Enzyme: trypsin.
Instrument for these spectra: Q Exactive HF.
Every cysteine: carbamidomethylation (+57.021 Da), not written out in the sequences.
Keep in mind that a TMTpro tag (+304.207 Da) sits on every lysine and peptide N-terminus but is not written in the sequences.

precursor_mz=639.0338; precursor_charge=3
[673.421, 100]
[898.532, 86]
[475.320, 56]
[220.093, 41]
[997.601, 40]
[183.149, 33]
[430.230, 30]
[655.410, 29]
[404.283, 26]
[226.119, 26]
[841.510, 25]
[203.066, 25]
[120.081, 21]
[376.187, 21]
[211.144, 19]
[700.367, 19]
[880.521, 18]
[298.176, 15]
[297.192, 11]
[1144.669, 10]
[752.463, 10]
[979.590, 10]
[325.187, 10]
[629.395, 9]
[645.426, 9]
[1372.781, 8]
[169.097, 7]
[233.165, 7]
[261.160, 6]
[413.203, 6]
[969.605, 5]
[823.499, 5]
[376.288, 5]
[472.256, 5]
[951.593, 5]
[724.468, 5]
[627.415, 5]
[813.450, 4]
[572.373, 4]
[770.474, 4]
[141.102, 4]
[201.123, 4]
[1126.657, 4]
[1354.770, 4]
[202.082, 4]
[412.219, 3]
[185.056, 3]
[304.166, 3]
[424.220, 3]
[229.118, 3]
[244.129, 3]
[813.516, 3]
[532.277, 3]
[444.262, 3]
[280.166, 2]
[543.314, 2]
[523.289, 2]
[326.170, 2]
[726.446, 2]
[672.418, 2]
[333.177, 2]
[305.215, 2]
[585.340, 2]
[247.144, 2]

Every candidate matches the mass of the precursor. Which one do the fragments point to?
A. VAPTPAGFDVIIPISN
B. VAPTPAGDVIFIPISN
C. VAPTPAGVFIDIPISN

C
Match counts for b and y ions: 12 for A, 12 for B and 14 for C.

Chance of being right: 0.99
Labelled peaks:
y(2) 220.093
y(3) 333.177
y(4) 430.230
y(5) 543.314
b(1) 404.283
b(2) 475.320
b(3) 572.373
b(4) 673.421
b(5) 770.474
b(6) 841.510
b(7) 898.532
b(8) 997.601
b(9) 1144.669
b(11) 1372.781
y(2)-H2O 202.082
y(2)-NH3 203.066
y(4)-H2O 412.219
y(4)-NH3 413.203
b(4)-H2O 655.410
b(5)-H2O 752.463
b(6)-H2O 823.499
b(7)-H2O 880.521
b(8)-H2O 979.590
b(9)-H2O 1126.657
b(11)-H2O 1354.770
a(1) 376.288
a(4) 645.426
a(6) 813.516
a(8) 969.605
internal AP-CO 141.102
internal AP 169.097
internal IP-CO 183.149
internal IS 201.123
internal IP 211.144
internal PAG 226.119
internal ID 229.118
internal FI-CO 233.165
internal VF 247.144
internal FI 261.160
internal PIS-H2O 280.166
internal PIS 298.176
internal GVF 304.166
internal PAGV 325.187
internal DIP 326.170
internal FID 376.187
internal PTPAG 424.220
internal PAGVF 472.256
internal PTPAGV 523.289
internal PAGVFI 585.340
imm(F) 120.081
intact tag 305.215